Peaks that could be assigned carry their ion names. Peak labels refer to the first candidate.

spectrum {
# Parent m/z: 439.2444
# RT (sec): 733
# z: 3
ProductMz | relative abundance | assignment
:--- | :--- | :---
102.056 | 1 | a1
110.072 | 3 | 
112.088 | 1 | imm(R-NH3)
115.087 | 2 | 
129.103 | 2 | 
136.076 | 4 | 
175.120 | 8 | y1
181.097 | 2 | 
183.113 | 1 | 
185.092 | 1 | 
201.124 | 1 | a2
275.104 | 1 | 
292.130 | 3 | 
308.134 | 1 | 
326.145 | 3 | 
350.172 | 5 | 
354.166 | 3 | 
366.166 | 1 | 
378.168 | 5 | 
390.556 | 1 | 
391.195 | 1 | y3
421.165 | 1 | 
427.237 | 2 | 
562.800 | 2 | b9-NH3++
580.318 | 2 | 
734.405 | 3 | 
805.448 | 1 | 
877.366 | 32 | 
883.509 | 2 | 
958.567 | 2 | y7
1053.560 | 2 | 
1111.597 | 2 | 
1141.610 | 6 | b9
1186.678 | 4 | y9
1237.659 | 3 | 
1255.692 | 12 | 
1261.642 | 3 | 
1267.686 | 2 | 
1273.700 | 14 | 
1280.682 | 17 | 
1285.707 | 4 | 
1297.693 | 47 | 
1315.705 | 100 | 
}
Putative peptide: EVERVRRSER (prob. 0.90)
Error: -0.2 ppm; Source protein: DNA-directed DNA/RNA polymerase mu (POLM, Q9NP87); Position in protein: 224-233; Species: Homo sapiens

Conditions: The sample under study is from Homo sapiens. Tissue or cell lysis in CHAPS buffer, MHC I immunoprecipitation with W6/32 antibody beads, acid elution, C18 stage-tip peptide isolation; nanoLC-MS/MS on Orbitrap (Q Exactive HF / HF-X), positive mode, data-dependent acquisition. Sample details: extract: MHC class I immunoprecipitated peptides. The analysis was done without digesting the sample with a protease.